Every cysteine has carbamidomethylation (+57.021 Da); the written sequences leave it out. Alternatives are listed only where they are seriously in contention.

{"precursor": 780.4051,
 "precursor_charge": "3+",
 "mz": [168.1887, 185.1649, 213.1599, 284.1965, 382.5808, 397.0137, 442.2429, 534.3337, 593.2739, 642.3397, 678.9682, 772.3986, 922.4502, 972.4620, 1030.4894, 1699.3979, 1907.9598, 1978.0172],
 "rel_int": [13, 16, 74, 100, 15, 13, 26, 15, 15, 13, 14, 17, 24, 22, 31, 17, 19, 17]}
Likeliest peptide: LVAIHAAESAETVQFSKDHTGK (prob. 60%)
Ions assigned: [(442.24, "y_4"), (772.40, "y_7"), (213.16, "b_2"), (284.20, "b_3"), (534.33, "b_5"), (1030.49, "y_9-NH3"), (185.16, "a_2")]

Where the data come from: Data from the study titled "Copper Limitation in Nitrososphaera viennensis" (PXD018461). The sample was sourced from Nitrososphaera viennensis EN76. Conditions of this sample: strain: EN76; material: cells; treatment: copper limitation (TETA chelator); time: 13 days; extract: TRIzol protein extract. Digestion of the proteins employed trypsin. Instrument: Q Exactive Plus. Fragment peaks have been charge-reduced to 1+ wherever their charge could be determined.